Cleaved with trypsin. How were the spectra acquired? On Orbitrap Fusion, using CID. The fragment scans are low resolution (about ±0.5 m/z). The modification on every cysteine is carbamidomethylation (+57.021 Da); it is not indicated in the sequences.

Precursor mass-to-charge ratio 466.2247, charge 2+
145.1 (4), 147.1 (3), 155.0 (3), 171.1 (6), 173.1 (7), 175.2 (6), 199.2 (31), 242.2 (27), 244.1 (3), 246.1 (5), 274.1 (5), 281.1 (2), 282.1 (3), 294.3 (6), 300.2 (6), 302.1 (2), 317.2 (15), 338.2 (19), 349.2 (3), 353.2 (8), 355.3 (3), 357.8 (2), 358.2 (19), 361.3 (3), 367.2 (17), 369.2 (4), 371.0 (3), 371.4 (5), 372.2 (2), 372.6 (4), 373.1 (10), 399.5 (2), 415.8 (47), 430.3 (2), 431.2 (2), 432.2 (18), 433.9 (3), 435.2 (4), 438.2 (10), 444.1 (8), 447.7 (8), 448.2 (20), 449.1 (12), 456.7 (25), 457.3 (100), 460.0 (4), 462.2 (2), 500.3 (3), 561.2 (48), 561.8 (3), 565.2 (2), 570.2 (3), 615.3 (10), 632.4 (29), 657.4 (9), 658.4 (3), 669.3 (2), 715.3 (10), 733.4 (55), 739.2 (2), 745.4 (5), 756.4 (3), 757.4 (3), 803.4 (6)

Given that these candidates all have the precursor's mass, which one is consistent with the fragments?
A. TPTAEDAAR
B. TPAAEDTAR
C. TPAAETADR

A.

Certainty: high, 99%
Peak assignments: 457.3: precursor-H2O 2+, 733.4: y7, 561.2: y5, 415.8: y8 2+, 199.2: b2, 632.4: y6, 358.2: y7-H2O 2+, 432.2: y4, 367.2: y7 2+, 317.2: y3, 615.3: b6, 715.3: y7-H2O, 353.2: b4-H2O, 171.1: a2, 175.2: y1, 500.3: b5, 757.4: b8